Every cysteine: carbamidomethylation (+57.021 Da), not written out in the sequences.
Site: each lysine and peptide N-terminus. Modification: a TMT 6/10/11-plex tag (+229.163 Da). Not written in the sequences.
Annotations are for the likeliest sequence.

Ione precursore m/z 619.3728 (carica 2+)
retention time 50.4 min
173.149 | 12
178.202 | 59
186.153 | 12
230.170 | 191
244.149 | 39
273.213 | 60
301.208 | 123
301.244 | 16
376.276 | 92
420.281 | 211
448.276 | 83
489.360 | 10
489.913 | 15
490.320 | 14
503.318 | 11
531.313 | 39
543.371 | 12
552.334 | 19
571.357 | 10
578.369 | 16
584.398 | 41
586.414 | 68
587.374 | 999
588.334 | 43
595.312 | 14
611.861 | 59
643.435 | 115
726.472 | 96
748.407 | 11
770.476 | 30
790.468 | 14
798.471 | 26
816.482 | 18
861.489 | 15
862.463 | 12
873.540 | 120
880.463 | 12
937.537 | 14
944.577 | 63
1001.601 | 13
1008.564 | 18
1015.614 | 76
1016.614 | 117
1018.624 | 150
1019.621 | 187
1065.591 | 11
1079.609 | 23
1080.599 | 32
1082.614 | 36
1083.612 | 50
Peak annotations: 376.276 -> y1 +K, 489.360 -> y2 +L, 586.414 -> y3 +P, 643.435 -> y4 +G, 790.468 -> y5 +M[Oxidation], 937.537 -> y6 +F, 301.208 -> b1 +A, 448.276 -> b2 +F, 595.312 -> b3 +M[Oxidation], 862.463 -> b6 +GPL, 726.472 -> y5-CH4SO, 873.540 -> y6-CH4SO, 531.313 -> b3-CH4SO, 588.334 -> b4-CH4SO, 798.471 -> b6-CH4SO, 273.213 -> a1, 420.281 -> a2, 587.374 -> prec-CH4SO++, 230.170 -> intact tag
Sequence: AFM[Oxidation]GPLK [confident, 99%]
Chemical formula: C52[13C]8H98N10[15N]2O13S
Error: +0.4 ppm
Intensity explained: 66%
Backbone bonds with an ion: 6 of 6
Protein: Large ribosomal subunit protein uL3 (Rpl3, P27659)
Residues: 387-393
Neutral mass: 1236.731 Da

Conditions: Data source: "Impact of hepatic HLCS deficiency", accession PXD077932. The sample comes from Mus musculus. Sample details: run type: fraction series; material: liver; genotype: Hlcs floxed; time: 24 h fasted; tmt mix: eGFP-injected control and iCre-injected Hlcs liver knockout; fraction: 4. Enzymatic digestion was performed using trypsin. Instrument: Orbitrap Fusion Lumos (fragmentation by HCD).